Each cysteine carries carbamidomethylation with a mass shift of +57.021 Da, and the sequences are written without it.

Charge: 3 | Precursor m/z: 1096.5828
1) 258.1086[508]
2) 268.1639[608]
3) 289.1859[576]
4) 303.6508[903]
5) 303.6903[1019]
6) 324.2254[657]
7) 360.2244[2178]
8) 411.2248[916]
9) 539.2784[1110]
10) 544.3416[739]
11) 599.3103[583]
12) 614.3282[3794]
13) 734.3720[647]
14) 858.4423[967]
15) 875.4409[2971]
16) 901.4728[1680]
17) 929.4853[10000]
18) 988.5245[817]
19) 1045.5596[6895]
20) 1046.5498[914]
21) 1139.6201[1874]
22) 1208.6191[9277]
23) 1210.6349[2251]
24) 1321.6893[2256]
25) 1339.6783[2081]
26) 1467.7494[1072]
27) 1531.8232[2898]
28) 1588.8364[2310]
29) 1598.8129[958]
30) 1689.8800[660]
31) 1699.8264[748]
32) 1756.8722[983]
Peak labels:
y3	289.1859
y4	360.2244
y6	544.3416
y9	875.4409
y10	988.5245
y11	1045.5596
y12	1208.6191
y13	1321.6893
y15	1531.8232
y16	1588.8364
y17	1689.8800
b6	614.3282
b8	858.4423
b9	929.4853
b11	1139.6201
b12	1210.6349
b13	1339.6783
b14	1467.7494
b14++	734.3720
b15	1598.8129
b16	1699.8264
b17	1756.8722
internal EQ	258.1086
internal GPL	268.1639
internal PLI	324.2254
internal PLAEQ	539.2784
Proposed peptide: RAVEGTPFAPLAEQMTGPLIYGISEDAIAAAK (confident)
Modified residues: none | Formula: C147H235N37O46S | Monoisotopic mass: 3286.6908 Da | Precursor error: +10.9 ppm | Matched intensity: 91% | Bonds covered: 18 of 31 | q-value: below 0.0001 | Measured neutral mass: 3286.727 Da

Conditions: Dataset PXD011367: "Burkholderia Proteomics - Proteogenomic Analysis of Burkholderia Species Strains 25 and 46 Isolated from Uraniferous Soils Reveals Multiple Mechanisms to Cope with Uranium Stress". Sample source (organism): Burkholderia sp. H5.7(2011). Sample conditions: strain: SRS-46; genome: SAMN08567954; material: cells; treatment: untreated (no uranium); dose: 0 µM uranium; time: 1 day; medium: 4 M medium with 0.04% yeast extract. Proteins were cut into peptides with trypsin. Mass spectrometer: Q Exactive.